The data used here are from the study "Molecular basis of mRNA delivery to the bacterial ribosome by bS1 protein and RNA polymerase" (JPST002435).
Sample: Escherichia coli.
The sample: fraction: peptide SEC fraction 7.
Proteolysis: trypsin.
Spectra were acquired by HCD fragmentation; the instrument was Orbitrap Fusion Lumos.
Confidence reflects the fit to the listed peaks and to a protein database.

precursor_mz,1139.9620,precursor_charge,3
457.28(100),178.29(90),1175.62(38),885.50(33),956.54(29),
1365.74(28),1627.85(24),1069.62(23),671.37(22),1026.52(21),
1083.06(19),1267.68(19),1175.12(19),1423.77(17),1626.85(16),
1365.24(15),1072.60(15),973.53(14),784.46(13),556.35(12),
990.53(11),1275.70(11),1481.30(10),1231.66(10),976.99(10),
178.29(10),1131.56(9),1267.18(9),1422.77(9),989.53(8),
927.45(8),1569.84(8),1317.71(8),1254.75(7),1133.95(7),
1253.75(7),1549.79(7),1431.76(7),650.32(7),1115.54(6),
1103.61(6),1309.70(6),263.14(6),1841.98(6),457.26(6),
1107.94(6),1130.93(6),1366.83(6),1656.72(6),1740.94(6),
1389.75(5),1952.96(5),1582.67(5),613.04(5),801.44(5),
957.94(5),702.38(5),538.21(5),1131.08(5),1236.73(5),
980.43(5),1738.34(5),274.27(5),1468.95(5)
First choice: GVSYDKPIIVSC[Trioxidation]GSGVTAAVVLLALATLDVPNVK
Estimated confidence: 0.35
Could also be: anything else - 0.65
Precursor neutral mass: 3416.864 Da
Ions assigned:
457.28(100) y4,178.29(90) n/a,1175.62(38) b24++ M+1,885.50(33) y8,956.54(29) y9,
1365.74(28) b28-NH3++,1627.85(24) b33-NH3++,1069.62(23) y10,671.37(22) y6,1026.52(21) b21++,
1083.06(19) b22++,1267.68(19) b26++ M+1,1175.12(19) b24++,1423.77(17) n/a,1626.85(16) n/a,
1365.24(15) b28-H2O++,1072.60(15) b10,973.53(14) b9,784.46(13) y7,556.35(12) y5,
990.53(11) n/a,1275.70(11) n/a,1481.30(10) b30++,1231.66(10) b25++,976.99(10) b20++,
178.29(10) n/a,1131.56(9) n/a,1267.18(9) b26++,1422.77(9) b29-H2O++,989.53(8) n/a,
927.45(8) b19++,1569.84(8) n/a,1317.71(8) b27++,1254.75(7) y12 M+1,1133.95(7) precursor-H2O+++,
1253.75(7) y12,1549.79(7) n/a,1431.76(7) b29++,650.32(7) b6,1115.54(6) n/a,
1103.61(6) n/a,1309.70(6) n/a,263.14(6) n/a,1841.98(6) n/a,457.26(6) n/a,
1107.94(6) n/a,1130.93(6) n/a,1366.83(6) y13,1656.72(6) n/a,1740.94(6) n/a,
1389.75(5) n/a,1952.96(5) b20,1582.67(5) n/a,613.04(5) n/a,801.44(5) n/a,
957.94(5) n/a,702.38(5) n/a,538.21(5) n/a,1131.08(5) n/a,1236.73(5) y12-NH3,
980.43(5) n/a,1738.34(5) n/a,274.27(5) n/a,1468.95(5) n/a